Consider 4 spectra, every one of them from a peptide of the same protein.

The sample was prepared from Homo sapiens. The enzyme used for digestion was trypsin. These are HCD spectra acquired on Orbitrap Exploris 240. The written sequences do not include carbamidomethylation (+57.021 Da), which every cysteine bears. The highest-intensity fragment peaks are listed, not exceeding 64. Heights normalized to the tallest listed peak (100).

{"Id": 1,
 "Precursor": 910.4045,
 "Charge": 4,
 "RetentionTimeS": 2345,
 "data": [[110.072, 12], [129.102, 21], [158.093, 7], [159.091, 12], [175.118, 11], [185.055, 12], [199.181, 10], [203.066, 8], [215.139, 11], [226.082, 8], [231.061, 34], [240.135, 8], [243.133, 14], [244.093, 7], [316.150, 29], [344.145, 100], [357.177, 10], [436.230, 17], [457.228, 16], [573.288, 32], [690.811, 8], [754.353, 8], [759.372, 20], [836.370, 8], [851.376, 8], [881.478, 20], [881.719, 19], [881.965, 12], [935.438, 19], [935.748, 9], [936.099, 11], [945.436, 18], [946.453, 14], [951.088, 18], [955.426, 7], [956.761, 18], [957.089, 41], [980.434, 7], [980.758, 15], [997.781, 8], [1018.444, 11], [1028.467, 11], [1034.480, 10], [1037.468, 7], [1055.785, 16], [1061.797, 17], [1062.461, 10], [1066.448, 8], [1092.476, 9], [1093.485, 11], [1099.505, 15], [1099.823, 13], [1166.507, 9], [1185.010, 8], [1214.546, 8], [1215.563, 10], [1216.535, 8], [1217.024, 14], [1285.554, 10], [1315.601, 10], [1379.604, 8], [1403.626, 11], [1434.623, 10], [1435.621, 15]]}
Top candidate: DDIIENAPTTHTEEYSGEEKTWM(ox)WWHNFR - 99%
Peak labels: 110.072 H immonium, 158.093 y1-NH3, 159.091 W immonium, 175.118 y1, 203.066 a2, 215.139 int IE-CO, 226.082 int EN-H2O, 231.061 b2, 243.133 int IE, 244.093 int EN, 316.150 a3, 344.145 b3, 357.177 int IEN, 436.230 y3, 457.228 b4, 573.288 y4, 754.353 y10++, 759.372 y5, 851.376 b8-NH3, 945.436 y6, 955.426 y14++, 956.761 y22+++, 957.089 y22+++ isotope, 980.434 y23+++, 1018.444 y24+++, 1066.448 b19++, 1092.476 y7, 1093.485 y7 isotope, 1315.601 y9-CH4SO, 1379.604 y9, 1434.623 y22++

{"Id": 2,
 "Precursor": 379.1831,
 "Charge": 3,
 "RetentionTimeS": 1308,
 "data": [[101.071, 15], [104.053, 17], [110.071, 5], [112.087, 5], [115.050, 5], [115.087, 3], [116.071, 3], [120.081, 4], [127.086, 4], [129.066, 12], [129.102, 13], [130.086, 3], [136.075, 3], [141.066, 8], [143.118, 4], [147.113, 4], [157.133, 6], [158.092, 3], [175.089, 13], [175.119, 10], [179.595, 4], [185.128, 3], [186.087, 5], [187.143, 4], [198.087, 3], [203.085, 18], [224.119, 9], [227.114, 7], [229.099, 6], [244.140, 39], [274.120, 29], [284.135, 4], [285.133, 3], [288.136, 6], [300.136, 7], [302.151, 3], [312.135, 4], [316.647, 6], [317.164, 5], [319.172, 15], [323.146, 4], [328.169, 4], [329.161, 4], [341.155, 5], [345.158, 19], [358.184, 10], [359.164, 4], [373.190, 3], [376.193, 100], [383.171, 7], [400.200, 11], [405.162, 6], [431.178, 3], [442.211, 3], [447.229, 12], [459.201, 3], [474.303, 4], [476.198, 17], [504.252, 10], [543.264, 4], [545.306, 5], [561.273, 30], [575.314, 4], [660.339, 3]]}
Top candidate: MAAMAVGGAGGSR - 99%
Peak labels: 101.071 int GA-CO, 104.053 M immonium, 112.087 R-NH3 immonium, 115.050 int GG, 129.066 int GA, 158.092 y1-NH3, 175.089 a2, 175.119 y1, 179.595 y4-H2O++, 186.087 int GGA, 203.085 b2, 224.119 y5++, 244.140 y2-H2O, 274.120 b3, 302.151 int MAV, 319.172 y3, 345.158 int AAMA, 358.184 y4-H2O, 359.164 y4-NH3, 373.190 int AMAV, 376.193 y4, 405.162 b4, 447.229 y5, 476.198 b5, 504.252 y6, 543.264 y7-H2O, 561.273 y7, 660.339 y8

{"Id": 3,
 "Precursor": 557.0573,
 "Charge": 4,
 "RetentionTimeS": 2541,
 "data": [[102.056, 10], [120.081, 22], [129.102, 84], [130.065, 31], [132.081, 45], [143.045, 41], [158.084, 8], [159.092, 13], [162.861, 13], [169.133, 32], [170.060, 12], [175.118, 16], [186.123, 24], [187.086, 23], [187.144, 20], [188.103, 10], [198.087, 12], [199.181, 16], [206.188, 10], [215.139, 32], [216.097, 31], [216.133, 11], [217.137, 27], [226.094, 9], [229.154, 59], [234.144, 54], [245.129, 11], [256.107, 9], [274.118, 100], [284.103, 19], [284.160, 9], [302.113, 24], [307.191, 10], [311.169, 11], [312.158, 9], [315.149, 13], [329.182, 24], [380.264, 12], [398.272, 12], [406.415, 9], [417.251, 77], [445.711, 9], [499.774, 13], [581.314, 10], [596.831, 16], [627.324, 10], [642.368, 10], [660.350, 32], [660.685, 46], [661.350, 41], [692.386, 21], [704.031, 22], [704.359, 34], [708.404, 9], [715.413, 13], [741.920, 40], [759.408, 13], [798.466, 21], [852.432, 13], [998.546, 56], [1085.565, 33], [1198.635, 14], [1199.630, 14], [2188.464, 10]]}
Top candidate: DWNTLIVGKLSPWIRPDSK - 98%
Peak labels: 129.102 y1-H2O, 159.092 W immonium, 216.133 y2-H2O, 234.144 y2, 274.118 a2, 284.103 b2-H2O, 302.113 b2, 311.169 int NTL-H2O, 329.182 int NTL, 499.774 y8++, 692.386 y12++, 715.413 y6, 741.920 y13++, 798.466 y14++, 998.546 y8, 1085.565 y9, 1198.635 y10, 1199.630 y10 isotope

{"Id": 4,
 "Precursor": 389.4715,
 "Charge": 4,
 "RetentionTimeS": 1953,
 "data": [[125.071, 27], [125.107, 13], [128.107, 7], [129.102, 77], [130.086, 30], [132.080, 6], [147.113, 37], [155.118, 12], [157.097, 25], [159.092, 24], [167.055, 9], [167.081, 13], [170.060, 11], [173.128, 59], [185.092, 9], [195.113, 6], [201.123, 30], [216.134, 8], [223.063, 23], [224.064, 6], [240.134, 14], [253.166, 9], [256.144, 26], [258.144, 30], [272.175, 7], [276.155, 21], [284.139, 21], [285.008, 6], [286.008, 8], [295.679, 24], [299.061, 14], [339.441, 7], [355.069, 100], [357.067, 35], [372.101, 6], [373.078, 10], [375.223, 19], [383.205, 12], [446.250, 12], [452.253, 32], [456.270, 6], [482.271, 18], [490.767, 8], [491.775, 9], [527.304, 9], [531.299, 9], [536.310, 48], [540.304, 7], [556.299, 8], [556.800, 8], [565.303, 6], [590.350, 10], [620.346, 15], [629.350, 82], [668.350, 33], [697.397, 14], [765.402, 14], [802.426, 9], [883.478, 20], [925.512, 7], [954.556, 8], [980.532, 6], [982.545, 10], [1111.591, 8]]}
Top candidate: LSPWIRPDSKVEK - 99%
Peak labels: 129.102 y1-H2O, 130.086 y1-NH3, 147.113 y1, 159.092 W immonium, 173.128 a2, 201.123 b2, 258.144 y2-H2O, 276.155 y2, 295.679 y5++, 339.441 y11++++, 375.223 y3, 452.253 y11+++, 456.270 int WIR, 482.271 int IRPD, 527.304 y9-H2O++, 536.310 y9++, 590.350 y5, 620.346 y10-H2O++, 629.350 y10++, 765.402 int PWIRPD, 802.426 y7

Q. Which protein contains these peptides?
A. Protein arginine N-methyltransferase 5 (PRMT5, O14744).

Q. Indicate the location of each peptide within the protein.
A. MAAMAVGGAGGSR (1-13), DWNTLIVGKLSPWIRPDSK (77-95), LSPWIRPDSKVEK (86-98), DDIIENAPTTHTEEYSGEEKTWMWWHNFR (165-193).

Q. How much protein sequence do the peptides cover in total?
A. In residues: 64 of 637, or 10%.